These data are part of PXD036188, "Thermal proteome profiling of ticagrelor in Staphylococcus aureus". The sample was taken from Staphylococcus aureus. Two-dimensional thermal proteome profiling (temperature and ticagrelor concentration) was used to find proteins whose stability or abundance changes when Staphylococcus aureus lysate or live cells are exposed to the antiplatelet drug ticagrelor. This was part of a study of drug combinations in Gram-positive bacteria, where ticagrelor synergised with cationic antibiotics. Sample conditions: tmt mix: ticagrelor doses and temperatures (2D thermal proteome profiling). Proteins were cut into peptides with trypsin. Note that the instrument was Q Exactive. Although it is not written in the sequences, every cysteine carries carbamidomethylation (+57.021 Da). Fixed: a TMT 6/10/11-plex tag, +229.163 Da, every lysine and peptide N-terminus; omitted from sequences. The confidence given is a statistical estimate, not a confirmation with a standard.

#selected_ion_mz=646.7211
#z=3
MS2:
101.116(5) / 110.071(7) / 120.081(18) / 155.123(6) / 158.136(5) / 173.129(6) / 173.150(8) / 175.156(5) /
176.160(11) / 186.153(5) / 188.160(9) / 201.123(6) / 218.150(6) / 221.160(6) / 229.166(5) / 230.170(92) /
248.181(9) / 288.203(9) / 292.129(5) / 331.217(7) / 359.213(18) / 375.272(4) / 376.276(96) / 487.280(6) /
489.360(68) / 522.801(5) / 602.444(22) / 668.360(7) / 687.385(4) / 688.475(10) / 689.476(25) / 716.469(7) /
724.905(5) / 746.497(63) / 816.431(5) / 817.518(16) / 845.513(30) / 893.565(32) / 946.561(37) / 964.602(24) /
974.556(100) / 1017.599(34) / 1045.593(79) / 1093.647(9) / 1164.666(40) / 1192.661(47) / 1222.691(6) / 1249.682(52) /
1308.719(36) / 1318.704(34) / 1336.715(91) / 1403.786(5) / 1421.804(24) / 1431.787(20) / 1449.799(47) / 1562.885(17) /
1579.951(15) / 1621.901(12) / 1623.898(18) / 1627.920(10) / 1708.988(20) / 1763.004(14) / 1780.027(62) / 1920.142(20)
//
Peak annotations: 120.081 -> imm(F); 173.129 -> SL-CO internal; 201.123 -> SL internal; 230.170 -> cleaved tag; 292.129 -> FGS internal; 331.217 -> a(1); 359.213 -> b(1); 376.276 -> y(1); 489.360 -> y(2); 602.444 -> y(3); 687.385 -> KEEA internal; 688.475 -> a(2); 689.476 -> y(4); 716.469 -> b(2); 746.497 -> y(5); 817.518 -> a(3); 845.513 -> b(3); 893.565 -> y(6); 946.561 -> a(4); 964.602 -> y(7); 974.556 -> b(4); 1017.599 -> a(5); 1045.593 -> b(5); 1093.647 -> y(8); 1164.666 -> a(6); 1192.661 -> b(6); 1222.691 -> y(9); 1249.682 -> b(7); 1308.719 -> a(8); 1318.704 -> b(8)-H2O; 1336.715 -> b(8); 1421.804 -> a(9); 1431.787 -> b(9)-H2O; 1449.799 -> b(9); 1562.885 -> b(10); 1579.951 -> y(10)
Plausible peptides:
1. EKEEAFGSLIK	99%
PTMs: only the fixed ones; Theoretical neutral mass: 1937.1442 Da; Bonds covered: 10 of 10; Order taken from the database: none